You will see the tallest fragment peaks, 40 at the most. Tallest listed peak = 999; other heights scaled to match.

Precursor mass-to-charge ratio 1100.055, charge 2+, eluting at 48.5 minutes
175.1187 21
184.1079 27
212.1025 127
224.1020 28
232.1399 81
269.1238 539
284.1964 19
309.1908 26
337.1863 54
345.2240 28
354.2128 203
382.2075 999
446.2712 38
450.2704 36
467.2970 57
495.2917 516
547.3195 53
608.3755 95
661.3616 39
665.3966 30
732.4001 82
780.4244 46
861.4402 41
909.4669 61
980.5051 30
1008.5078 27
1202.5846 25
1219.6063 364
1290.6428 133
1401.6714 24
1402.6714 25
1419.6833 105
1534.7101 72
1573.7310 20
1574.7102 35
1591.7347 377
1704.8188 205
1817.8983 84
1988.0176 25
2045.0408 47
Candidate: (+57.02)-PGGLLLGDEAPNFEANTTIGR
Confidence: 90%
Bond coverage: 19 of 20
Residues the ladder does not order: P11-N12
Assigned peaks: 175.1187: y1, 184.1079: a2, 212.1025: b2, 232.1399: y2, 269.1238: b3, 284.1964: internal GLL, 345.2240: y3, 354.2128: a4, 382.2075: b4, 446.2712: y4, 467.2970: a5, 495.2917: b5, 547.3195: y5, 608.3755: b6, 661.3616: y6, 665.3966: b7, 732.4001: y7, 780.4244: b8, 861.4402: y8, 909.4669: b9, 980.5051: b10, 1008.5078: y9, 1202.5846: y11-NH3, 1219.6063: y11, 1290.6428: y12, 1401.6714: y13-H2O, 1402.6714: y13-H2O isotope, 1419.6833: y13, 1534.7101: y14, 1573.7310: y15-H2O, 1574.7102: y15-NH3, 1591.7347: y15, 1704.8188: y16, 1817.8983: y17, 1988.0176: y19, 2045.0408: y20

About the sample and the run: Runs compare knockout and wild-type samples across two acquisition batches. The later batch pairs liver and lung samples from individual knockout and wild-type animals; the earlier batch splits samples into H and L groups. Proteins were subjected to digestion with trypsin. The method of fragmentation was HCD.